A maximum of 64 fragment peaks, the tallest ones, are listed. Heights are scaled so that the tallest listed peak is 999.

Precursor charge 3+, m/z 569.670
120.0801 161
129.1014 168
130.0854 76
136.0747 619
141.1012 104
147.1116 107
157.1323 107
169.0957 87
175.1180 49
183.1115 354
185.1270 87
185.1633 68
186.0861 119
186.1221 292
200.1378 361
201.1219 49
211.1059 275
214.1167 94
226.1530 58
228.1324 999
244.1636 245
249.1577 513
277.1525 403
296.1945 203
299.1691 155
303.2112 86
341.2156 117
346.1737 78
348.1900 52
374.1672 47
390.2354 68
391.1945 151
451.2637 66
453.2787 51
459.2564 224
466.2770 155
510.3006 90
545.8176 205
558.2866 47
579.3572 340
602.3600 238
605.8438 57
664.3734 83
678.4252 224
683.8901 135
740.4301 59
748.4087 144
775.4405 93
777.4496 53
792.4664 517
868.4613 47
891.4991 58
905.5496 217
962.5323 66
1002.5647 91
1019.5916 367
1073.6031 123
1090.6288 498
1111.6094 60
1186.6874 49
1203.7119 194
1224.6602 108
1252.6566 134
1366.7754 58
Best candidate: LNLYLANLNVLYRK (0.99)
Modified residues: none
Chemical formula: C80H131N21O20
Monoisotopic mass: 1705.9879 Da
Share of listed intensity explained: 77%
Bond coverage: 12 of 13
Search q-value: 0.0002
Precursor neutral mass: 1705.988 Da
Assignments: 147.11 y1 | 303.21 y2 | 466.28 y3 | 579.36 y4 | 678.43 y5 | 792.47 y6 | 905.55 y7 | 453.28 y7(2+) | 1019.59 y8 | 510.30 y8(2+) | 1090.63 y9 | 545.82 y9(2+) | 1203.71 y10 | 602.36 y10(2+) | 1366.78 y11 | 683.89 y11(2+) | 740.43 y12(2+) | 228.13 b2 | 341.22 b3 | 129.10 y1-H2O | 130.09 y1-NH3 | 775.44 y6-NH3 | 1002.56 y8-NH3 | 1073.60 y9-NH3 | 1186.69 y10-NH3 | 211.11 b2-NH3 | 1111.61 b10-NH3 | 200.14 a2 | 157.13 internal LA-CO | 185.13 internal LA | 186.09 internal AN | 186.12 internal NV-CO | 214.12 internal NV | 249.16 internal LY-CO | 277.15 internal LY | 299.17 internal LAN | 348.19 internal YLA | 390.24 internal LYL | 391.19 internal NLY | 136.07 Imm-Y

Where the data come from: Protein cleavage by trypsin. Instrument: Q Exactive Plus, HCD.